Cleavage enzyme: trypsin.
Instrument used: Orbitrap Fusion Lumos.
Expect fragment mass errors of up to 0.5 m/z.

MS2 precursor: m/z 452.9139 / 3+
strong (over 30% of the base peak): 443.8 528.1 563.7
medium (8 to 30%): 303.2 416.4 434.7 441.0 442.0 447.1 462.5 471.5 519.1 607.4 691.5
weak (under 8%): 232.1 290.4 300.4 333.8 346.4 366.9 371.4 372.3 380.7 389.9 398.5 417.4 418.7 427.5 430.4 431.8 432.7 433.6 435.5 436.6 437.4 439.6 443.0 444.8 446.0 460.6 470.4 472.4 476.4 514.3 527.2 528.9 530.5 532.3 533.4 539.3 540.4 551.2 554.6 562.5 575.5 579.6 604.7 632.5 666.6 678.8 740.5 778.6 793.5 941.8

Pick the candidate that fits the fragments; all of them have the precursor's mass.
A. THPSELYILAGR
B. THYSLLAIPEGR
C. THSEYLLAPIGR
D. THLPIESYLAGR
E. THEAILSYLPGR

Option D, THLPIESYLAGR. b and y ions with a match: 9 for A, 3 for B, 3 for C, 17 for D and 6 for E.

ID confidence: firm
Marked peaks: y2 232.1, y3 303.2, y4 416.4, y5 579.6, b6 691.5, b8^2 471.5, b9^2 528.1, b10^2 563.7, b8-H2O^2 462.5, b9-H2O^2 519.1, parent-H2O^3 447.1, y4 iso1 417.4